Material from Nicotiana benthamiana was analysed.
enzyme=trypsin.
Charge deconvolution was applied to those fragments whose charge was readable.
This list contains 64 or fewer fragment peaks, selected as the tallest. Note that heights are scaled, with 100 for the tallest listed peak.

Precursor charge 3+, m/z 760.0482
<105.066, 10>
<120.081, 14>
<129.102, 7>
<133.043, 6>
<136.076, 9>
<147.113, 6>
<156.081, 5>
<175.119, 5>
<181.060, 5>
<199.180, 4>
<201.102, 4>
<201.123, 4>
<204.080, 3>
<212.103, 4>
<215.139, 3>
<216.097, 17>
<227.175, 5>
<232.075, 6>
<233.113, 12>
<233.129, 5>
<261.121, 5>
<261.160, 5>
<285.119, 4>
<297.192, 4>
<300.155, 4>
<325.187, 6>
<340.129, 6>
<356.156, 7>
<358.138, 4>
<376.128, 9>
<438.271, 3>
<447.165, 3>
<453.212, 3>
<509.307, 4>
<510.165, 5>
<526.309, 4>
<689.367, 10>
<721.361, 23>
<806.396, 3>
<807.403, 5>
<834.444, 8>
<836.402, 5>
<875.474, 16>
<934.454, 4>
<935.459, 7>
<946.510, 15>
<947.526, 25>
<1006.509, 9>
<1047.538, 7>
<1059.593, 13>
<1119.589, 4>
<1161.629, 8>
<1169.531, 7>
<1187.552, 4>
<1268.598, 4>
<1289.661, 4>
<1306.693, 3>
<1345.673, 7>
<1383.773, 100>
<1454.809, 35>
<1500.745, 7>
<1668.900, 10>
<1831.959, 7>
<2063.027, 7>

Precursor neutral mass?
Applying (m/z − 1.00728) × 3 yields 2277.123 Da.

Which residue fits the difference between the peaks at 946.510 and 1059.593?
Difference 113.083, in line with leucine or isoleucine (L/I) (residue mass 113.084).

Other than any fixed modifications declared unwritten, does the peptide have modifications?
Yes, the peptide bears carbamidomethylation on C3.

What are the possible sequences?
SQC(cam)AYDVAPGGLLASVYHLTR
Match confidence: very strong

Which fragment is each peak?
y1 at 175.119; y4 at 526.309; y5 at 689.367; y7 at 875.474; y8 at 946.510; y9 at 1059.593; y13 at 1383.773; y14 at 1454.809; y16 at 1668.900; y17 at 1831.959; y19 at 2063.027; b2 at 216.097; b3 at 376.128; b4 at 447.165; internal LL-CO at 199.180; internal C(cam)A-CO at 204.080; internal PGG at 212.103; internal LT at 215.139; internal LL at 227.175; internal C(cam)A at 232.075; internal VAPG at 325.187; internal PGGLL at 438.271; internal PGGLLA at 509.307; internal C(cam)AYD at 510.165; immonium C(cam) at 133.043; immonium Y at 136.076

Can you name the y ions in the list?
y1, y4, y5, y7, y8, y9, y13, y14, y16, y17 and y19.

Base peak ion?
That's y13 at m/z 1383.773, in other words the last 13 residues (PGGLLASVYHLTR), charge 1+.